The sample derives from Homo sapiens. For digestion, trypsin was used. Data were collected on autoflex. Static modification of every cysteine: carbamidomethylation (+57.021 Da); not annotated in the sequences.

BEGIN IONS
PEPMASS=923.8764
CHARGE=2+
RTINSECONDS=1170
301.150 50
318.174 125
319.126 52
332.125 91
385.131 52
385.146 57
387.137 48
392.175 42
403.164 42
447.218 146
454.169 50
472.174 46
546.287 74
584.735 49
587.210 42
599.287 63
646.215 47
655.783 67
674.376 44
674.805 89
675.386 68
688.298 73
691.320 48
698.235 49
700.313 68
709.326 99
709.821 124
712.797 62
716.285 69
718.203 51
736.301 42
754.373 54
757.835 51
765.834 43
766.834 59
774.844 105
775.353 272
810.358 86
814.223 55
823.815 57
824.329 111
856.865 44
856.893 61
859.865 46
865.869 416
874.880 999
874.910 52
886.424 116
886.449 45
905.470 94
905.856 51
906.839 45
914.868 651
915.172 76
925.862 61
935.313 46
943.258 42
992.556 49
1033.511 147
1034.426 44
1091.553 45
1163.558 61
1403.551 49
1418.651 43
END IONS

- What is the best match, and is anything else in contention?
  1. EAMAS[Phospho]DEETEKVEGNK, probability 98%

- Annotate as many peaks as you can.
  318.174 → y3
447.218 → y4
546.287 → y5
674.376 → y6
1033.511 → y9
823.815 → y14++
332.125 → b3
403.164 → b4
814.223 → b7
943.258 → b8
301.150 → y3-NH3
886.449 → y8-H2O
709.326 → y13-H3PO4++
774.844 → y14-H3PO4++
810.358 → y15-H3PO4++
385.146 → b4-H2O
472.174 → b5-H3PO4
587.210 → b6-H3PO4
716.285 → b13-H3PO4++
874.880 → precursor-H3PO4++
914.868 → precursor-H2O++

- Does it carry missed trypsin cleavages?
  The number of missed sites is 1: after K11.

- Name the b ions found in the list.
  b3, b4, b7 and b8.

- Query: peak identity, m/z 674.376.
  You are looking at y6 at m/z 674.376, which corresponds to the last 6 residues (KVEGNK), charge 1+.

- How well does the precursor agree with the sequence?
  By calculation the m/z is 923.8743, which means an error of +2.3 ppm.